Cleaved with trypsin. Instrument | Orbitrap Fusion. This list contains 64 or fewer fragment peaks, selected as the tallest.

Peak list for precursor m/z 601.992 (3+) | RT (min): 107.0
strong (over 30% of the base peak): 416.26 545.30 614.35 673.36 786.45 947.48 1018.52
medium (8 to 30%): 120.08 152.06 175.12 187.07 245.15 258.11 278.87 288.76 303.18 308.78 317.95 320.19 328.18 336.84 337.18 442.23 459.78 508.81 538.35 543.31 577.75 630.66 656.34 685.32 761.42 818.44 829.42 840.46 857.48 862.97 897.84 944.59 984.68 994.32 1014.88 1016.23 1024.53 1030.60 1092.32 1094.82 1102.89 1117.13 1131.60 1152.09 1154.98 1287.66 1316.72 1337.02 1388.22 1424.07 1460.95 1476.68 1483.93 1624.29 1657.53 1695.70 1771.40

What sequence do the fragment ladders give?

Charge 3+ and m/z 601.992 put the neutral mass of the precursor at 1802.954 Da.

y series read C-terminus first; origin at water plus a proton (19.018):
y1 175.12: +156.10 = R
y2 303.18: +128.06 = Q
y3 416.26: +113.08 = L/I
y4 545.30: +129.04 = E
y5 673.36: +128.06 = Q
y6 786.45: +113.09 = L/I
y7 857.48: +71.03 = A
What remains between the final y ion and the whole peptide (MH+)? 946.48 = residues not identified by this step

b ions: N-terminus first, starting mass one proton (1.007):
b? 543.31: +542.30 = residues not identified by this step
b? 614.35: +71.04 = A
b? 761.42: +147.07 = F
b? 818.44: +57.02 = G
b? 947.48: +129.04 = E
b? 1018.52: +71.04 = A
b? 1131.60: +113.08 = L/I

That gives [542.30]AFGEALQELQR; these steps do not settle the rest. Each L may be isoleucine.

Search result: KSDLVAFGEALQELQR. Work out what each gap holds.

542.30: KSDLV, 542.306 by calculation
The peptide's calculated mass is 1802.953 Da.

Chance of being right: 99%
Assigned peaks: 120.08 imm(F) | 175.12 y1 | 187.07 int GE | 258.11 int QE | 303.18 y2 | 328.18 y5-18^2+ | 337.18 y5^2+ | 416.26 y3 | 442.23 int EALQ | 543.31 b5 | 545.30 y4 | 614.35 b6 | 656.34 y5-17 | 673.36 y5 | 761.42 b7 | 786.45 y6 | 818.44 b8 | 829.42 y15-18^2+ | 840.46 y7-17 | 857.48 y7 | 947.48 b9 | 1018.52 b10 | 1131.60 b11